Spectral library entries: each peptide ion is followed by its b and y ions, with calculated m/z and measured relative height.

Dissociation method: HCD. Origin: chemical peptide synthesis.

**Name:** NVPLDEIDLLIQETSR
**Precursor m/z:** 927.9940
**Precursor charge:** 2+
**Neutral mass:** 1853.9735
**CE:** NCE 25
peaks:
m/z 214.119; height 5; label b2
m/z 262.151; height 2; label y2
m/z 363.199; height 2; label y3
m/z 492.241; height 4; label y4
m/z 620.300; height 9; label y5
m/z 668.325; height 1; label b6
m/z 733.384; height 10; label y6
m/z 781.409; height 2; label b7
m/z 821.438; height 100; label y14++
m/z 846.468; height 7; label y7
m/z 870.973; height 2; label y15++
m/z 959.552; height 4; label y8
m/z 1009.520; height 1; label b9
m/z 1074.579; height 11; label y9
m/z 1122.604; height 2; label b10
m/z 1187.663; height 5; label y10
m/z 1316.706; height 3; label y11
m/z 1431.733; height 5; label y12
m/z 1544.817; height 1; label y13
m/z 1641.869; height 11; label y14

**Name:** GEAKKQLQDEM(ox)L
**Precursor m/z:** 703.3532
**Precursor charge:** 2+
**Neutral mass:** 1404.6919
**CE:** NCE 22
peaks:
m/z 187.071; height 6; label b2
m/z 258.108; height 3; label b3
m/z 279.137; height 34; label y2
m/z 386.203; height 7; label b4
m/z 408.180; height 43; label y3
m/z 499.767; height 11; label b9++
m/z 514.298; height 14; label b5
m/z 523.207; height 24; label y4
m/z 564.288; height 17; label b10++
m/z 574.803; height 10; label y9++
m/z 610.321; height 100; label y10++
m/z 637.806; height 97; label b11++
m/z 642.357; height 20; label b6
m/z 651.265; height 23; label y5
m/z 674.842; height 5; label y11++
m/z 755.441; height 30; label b7
m/z 764.349; height 13; label y6
m/z 883.500; height 29; label b8
m/z 892.408; height 11; label y7
m/z 998.527; height 42; label b9
m/z 1020.503; height 17; label y8
m/z 1127.569; height 21; label b10

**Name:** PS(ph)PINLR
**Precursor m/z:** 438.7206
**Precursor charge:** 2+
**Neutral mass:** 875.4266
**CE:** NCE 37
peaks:
m/z 175.119; height 28; label y1
m/z 265.058; height 23; label b2
m/z 288.203; height 10; label y2
m/z 306.695; height 9; label y5++
m/z 402.246; height 40; label y3
m/z 515.330; height 46; label y4
m/z 612.383; height 100; label y5

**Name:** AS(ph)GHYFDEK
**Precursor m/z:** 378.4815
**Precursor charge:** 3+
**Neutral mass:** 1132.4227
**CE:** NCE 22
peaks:
m/z 147.113; height 24; label y1
m/z 217.065; height 5; label b4++
m/z 239.043; height 2; label b2
m/z 276.155; height 100; label y2
m/z 298.597; height 2; label b5++
m/z 351.161; height 6; label y5++
m/z 391.182; height 15; label y3
m/z 419.690; height 16; label y6++
m/z 429.645; height 10; label b7++
m/z 433.123; height 4; label b4
m/z 448.201; height 17; label y7++
m/z 531.700; height 28; label y8++
m/z 538.251; height 25; label y4
m/z 596.186; height 2; label b5
m/z 701.314; height 43; label y5
m/z 743.255; height 1; label b6
m/z 838.373; height 2; label y6

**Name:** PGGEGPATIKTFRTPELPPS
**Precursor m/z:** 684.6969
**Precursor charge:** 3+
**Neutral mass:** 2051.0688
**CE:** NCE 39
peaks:
m/z 106.050; height 2; label y1
m/z 155.081; height 15; label b2
m/z 203.103; height 96; label y2
m/z 212.103; height 14; label b3
m/z 300.155; height 100; label y3
m/z 341.146; height 18; label b4
m/z 398.167; height 8; label b5
m/z 413.239; height 2; label y4
m/z 495.220; height 3; label b6
m/z 566.257; height 5; label b7
m/z 639.335; height 3; label y6
m/z 656.854; height 4; label b13++
m/z 667.305; height 5; label b8
m/z 707.378; height 4; label b14++
m/z 755.904; height 6; label b15++
m/z 780.389; height 3; label b9
m/z 820.426; height 21; label b16++
m/z 876.968; height 4; label b17++
m/z 896.484; height 1; label y8
m/z 1043.552; height 3; label y9
m/z 1144.600; height 5; label y10
m/z 1272.695; height 5; label y11
m/z 1312.701; height 1; label b13
m/z 1385.779; height 2; label y12
m/z 1413.749; height 1; label b14

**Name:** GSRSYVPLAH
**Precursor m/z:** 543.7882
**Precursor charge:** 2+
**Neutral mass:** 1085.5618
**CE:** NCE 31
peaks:
m/z 156.077; height 100; label y1
m/z 227.114; height 36; label y2
m/z 325.666; height 3; label b6++
m/z 340.198; height 2; label y3
m/z 374.193; height 15; label b7++
m/z 430.735; height 2; label b8++
m/z 437.251; height 22; label y4
m/z 466.253; height 2; label b9++
m/z 536.319; height 1; label y5
m/z 551.257; height 5; label b5
m/z 650.326; height 38; label b6
m/z 860.462; height 27; label b8
m/z 931.500; height 67; label b9

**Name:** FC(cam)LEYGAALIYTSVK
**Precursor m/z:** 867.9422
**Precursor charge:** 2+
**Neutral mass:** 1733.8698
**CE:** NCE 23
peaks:
m/z 147.113; height 4; label y1
m/z 308.106; height 86; label b2
m/z 333.213; height 8; label y3
m/z 421.190; height 31; label b3
m/z 434.261; height 13; label y4
m/z 550.233; height 48; label b4
m/z 597.324; height 26; label y5
m/z 710.408; height 20; label y6
m/z 713.296; height 20; label b5
m/z 770.318; height 5; label b6
m/z 794.408; height 7; label y14++
m/z 823.492; height 21; label y7
m/z 841.355; height 10; label b7
m/z 894.529; height 29; label y8
m/z 912.392; height 11; label b8
m/z 965.567; height 22; label y9
m/z 1022.588; height 100; label y10
m/z 1025.476; height 10; label b9
m/z 1138.560; height 8; label b10
m/z 1185.651; height 85; label y11
m/z 1301.623; height 4; label b11
m/z 1314.694; height 52; label y12
m/z 1427.778; height 59; label y13

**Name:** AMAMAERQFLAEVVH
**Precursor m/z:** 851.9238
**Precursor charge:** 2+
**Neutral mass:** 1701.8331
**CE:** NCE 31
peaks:
m/z 156.077; height 100; label y1
m/z 203.085; height 5; label b2
m/z 255.145; height 35; label y2
m/z 274.122; height 6; label b3
m/z 354.214; height 7; label y3
m/z 405.162; height 1; label b4
m/z 445.205; height 2; label b8++
m/z 483.256; height 3; label y4
m/z 518.739; height 4; label b9++
m/z 549.806; height 1; label y9++
m/z 554.293; height 5; label y5
m/z 575.281; height 10; label b10++
m/z 610.799; height 11; label b11++
m/z 667.377; height 2; label y6
m/z 675.321; height 11; label b12++
m/z 715.366; height 1; label y12++
m/z 724.855; height 2; label b13++
m/z 750.885; height 1; label y13++
m/z 761.343; height 2; label b7
m/z 889.402; height 3; label b8
m/z 1036.470; height 7; label b9
m/z 1149.554; height 8; label b10
m/z 1220.591; height 9; label b11
m/z 1298.685; height 1; label y11
m/z 1349.634; height 30; label b12
m/z 1448.703; height 22; label b13
m/z 1547.771; height 32; label b14

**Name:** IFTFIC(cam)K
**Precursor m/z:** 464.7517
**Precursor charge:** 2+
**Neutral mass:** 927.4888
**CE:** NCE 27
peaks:
m/z 147.113; height 3; label y1
m/z 261.160; height 24; label b2
m/z 307.143; height 36; label y2
m/z 362.207; height 7; label b3
m/z 408.210; height 2; label y6++
m/z 420.228; height 20; label y3
m/z 509.276; height 1; label b4
m/z 567.296; height 17; label y4
m/z 668.344; height 100; label y5
m/z 815.412; height 39; label y6

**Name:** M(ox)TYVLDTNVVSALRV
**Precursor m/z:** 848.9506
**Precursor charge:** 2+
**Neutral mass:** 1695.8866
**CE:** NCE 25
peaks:
m/z 249.090; height 79; label b2
m/z 274.187; height 24; label y2
m/z 387.271; height 11; label y3
m/z 412.154; height 65; label b3
m/z 458.309; height 15; label y4
m/z 511.222; height 70; label b4
m/z 545.341; height 50; label y5
m/z 593.843; height 2; label y11++
m/z 624.306; height 21; label b5
m/z 643.377; height 1; label y12++
m/z 644.409; height 37; label y6
m/z 724.909; height 6; label y13++
m/z 739.333; height 10; label b6
m/z 743.477; height 11; label y7
m/z 790.411; height 10; label b14++
m/z 857.520; height 19; label y8
m/z 954.424; height 3; label b8
m/z 958.568; height 31; label y9
m/z 1053.492; height 12; label b9
m/z 1073.595; height 76; label y10
m/z 1152.561; height 7; label b10
m/z 1186.679; height 100; label y11
m/z 1239.593; height 2; label b11
m/z 1285.747; height 44; label y12
m/z 1423.714; height 2; label b13
m/z 1448.811; height 17; label y13
m/z 1549.858; height 1; label y14

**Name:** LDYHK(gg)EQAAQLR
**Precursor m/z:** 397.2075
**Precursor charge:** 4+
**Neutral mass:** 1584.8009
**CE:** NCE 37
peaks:
m/z 175.119; height 78; label y1
m/z 229.118; height 10; label b2
m/z 288.203; height 59; label y2
m/z 386.193; height 2; label b5++
m/z 416.262; height 100; label y3
m/z 487.299; height 60; label y4
m/z 529.241; height 8; label b4
m/z 558.336; height 27; label y5
m/z 686.394; height 9; label y6
m/z 815.437; height 9; label y7

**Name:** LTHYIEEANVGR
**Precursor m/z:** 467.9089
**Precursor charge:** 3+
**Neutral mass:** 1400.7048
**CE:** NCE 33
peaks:
m/z 166.108; height 3; label y3++
m/z 175.119; height 35; label y1
m/z 215.139; height 5; label b2
m/z 223.130; height 3; label y4++
m/z 232.140; height 78; label y2
m/z 258.648; height 2; label y5++
m/z 331.209; height 59; label y3
m/z 352.198; height 45; label b3
m/z 379.198; height 5; label b6++
m/z 443.719; height 2; label b7++
m/z 445.252; height 100; label y4
m/z 479.237; height 1; label b8++
m/z 515.261; height 54; label b4
m/z 516.289; height 62; label y5
m/z 594.294; height 2; label y10++
m/z 628.345; height 27; label b5
m/z 645.331; height 36; label y6
m/z 757.388; height 25; label b6
m/z 774.374; height 11; label y7
m/z 886.430; height 16; label b7
m/z 957.468; height 5; label b8
m/z 1050.521; height 3; label y9
m/z 1071.510; height 2; label b9

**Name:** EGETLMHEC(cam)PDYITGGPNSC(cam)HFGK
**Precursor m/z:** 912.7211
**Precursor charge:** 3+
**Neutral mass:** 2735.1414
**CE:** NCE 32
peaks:
m/z 147.113; height 7; label y1
m/z 187.071; height 8; label b2
m/z 204.134; height 15; label y2
m/z 316.114; height 3; label b3
m/z 351.203; height 20; label y3
m/z 473.714; height 28; label y8++
m/z 488.262; height 20; label y4
m/z 502.224; height 22; label y9++
m/z 530.735; height 19; label y10++
m/z 581.259; height 23; label y11++
m/z 637.801; height 3; label y12++
m/z 648.292; height 13; label y5
m/z 650.253; height 22; label b11++
m/z 661.286; height 4; label b6
m/z 719.333; height 3; label y13++
m/z 731.784; height 14; label b12++
m/z 735.324; height 20; label y6
m/z 798.345; height 9; label b7
m/z 825.372; height 5; label y15++
m/z 849.367; height 7; label y7
m/z 905.388; height 3; label y16++
m/z 927.388; height 15; label b8
m/z 946.420; height 31; label y8
m/z 969.909; height 3; label y17++
m/z 1003.441; height 32; label y9
m/z 1038.439; height 9; label y18++
m/z 1060.463; height 81; label y10
m/z 1087.418; height 34; label b9
m/z 1103.959; height 4; label y19++
m/z 1161.511; height 100; label y11
m/z 1211.025; height 3; label y21++
m/z 1274.595; height 15; label y12
m/z 1299.498; height 38; label b11
m/z 1437.658; height 6; label y13
m/z 1462.561; height 33; label b12
m/z 1575.645; height 9; label b13
m/z 1649.738; height 5; label y15
m/z 1790.736; height 3; label b16